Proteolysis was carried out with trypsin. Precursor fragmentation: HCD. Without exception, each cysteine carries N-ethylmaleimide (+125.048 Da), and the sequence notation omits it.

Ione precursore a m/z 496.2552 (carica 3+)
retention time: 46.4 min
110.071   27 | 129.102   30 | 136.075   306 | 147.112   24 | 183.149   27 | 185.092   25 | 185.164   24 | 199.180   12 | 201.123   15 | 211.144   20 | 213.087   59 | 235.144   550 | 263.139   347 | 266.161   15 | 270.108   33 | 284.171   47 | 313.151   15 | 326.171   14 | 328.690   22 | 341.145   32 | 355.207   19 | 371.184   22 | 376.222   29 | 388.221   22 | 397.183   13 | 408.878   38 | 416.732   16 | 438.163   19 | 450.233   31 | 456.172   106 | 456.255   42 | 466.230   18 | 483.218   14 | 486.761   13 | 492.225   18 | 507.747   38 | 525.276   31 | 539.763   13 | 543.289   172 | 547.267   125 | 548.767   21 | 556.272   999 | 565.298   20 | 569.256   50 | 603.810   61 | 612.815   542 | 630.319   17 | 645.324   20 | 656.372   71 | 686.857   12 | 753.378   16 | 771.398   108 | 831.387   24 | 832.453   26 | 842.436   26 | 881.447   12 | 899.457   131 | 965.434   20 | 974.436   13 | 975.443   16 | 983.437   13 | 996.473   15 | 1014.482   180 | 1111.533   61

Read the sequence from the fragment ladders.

The precursor's neutral mass is 1485.744 Da, given m/z 496.2552 and charge 3+.

y series | from C-terminus | start H2O + H+ (19.018):
y1 147.112: +128.094 = K
y2 284.171: +137.059 = H
y3 355.207: +71.036 = A
y4 456.255: +101.048 = T
y5 543.289: +87.034 = S
y6 656.372: +113.083 = L/I
y7 771.398: +115.026 = D
y8 842.436: +71.038 = A
y9 899.457: +57.021 = G
y10 1014.482: +115.025 = D
y11 1111.533: +97.051 = P
Mass difference, last y ion to MH+: 375.22 = residues not identified by this step

b series, reading in from the N-terminus, initial value a proton (1.007):
b2 263.139: +262.132 = a gap consistent with V + Y
b3 376.222: +113.083 = L/I
b ion 645.324: +269.102 = residues not identified by this step
b ion 831.387: +186.063 = a gap consistent with W, or A + D, or E + G

Combined: [262.132 Da]LPDGADLSTAHK. These steps give only the mass of each gap. Mass does not tell L from I, so L stands for either.

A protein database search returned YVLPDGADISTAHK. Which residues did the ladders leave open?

262.132: YV, 262.132 by calculation
Total: 1485.746 Da calculated, 1485.744 Da from the precursor.

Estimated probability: 0.99
Identified fragments: 110.071 -> immonium H, 129.102 -> y1-H2O, 136.075 -> immonium Y, 147.112 -> y1, 183.149 -> LP-CO internal, 185.092 -> PD-CO internal, 201.123 -> IS internal, 211.144 -> LP internal, 213.087 -> PD internal, 235.144 -> a2, 263.139 -> b2, 266.161 -> y2-H2O, 270.108 -> PDG internal, 284.171 -> y2, 326.171 -> LPD internal, 328.690 -> y6 2+, 341.145 -> PDGA internal, 355.207 -> y3, 371.184 -> y11 3+, 376.222 -> b3, 397.183 -> STAH internal, 408.878 -> y12 3+, 450.233 -> y9 2+, 456.172 -> PDGAD internal, 456.255 -> y4, 507.747 -> y10 2+, 525.276 -> y5-H2O, 543.289 -> y5, 547.267 -> y11-H2O 2+, 556.272 -> y11 2+, 569.256 -> PDGADI internal, 603.810 -> y12-H2O 2+, 612.815 -> y12 2+, 645.324 -> b6, 656.372 -> y6, 771.398 -> y7, 831.387 -> b8, 842.436 -> y8, 881.447 -> y9-H2O, 899.457 -> y9, 996.473 -> y10-H2O, 1014.482 -> y10, 1111.533 -> y11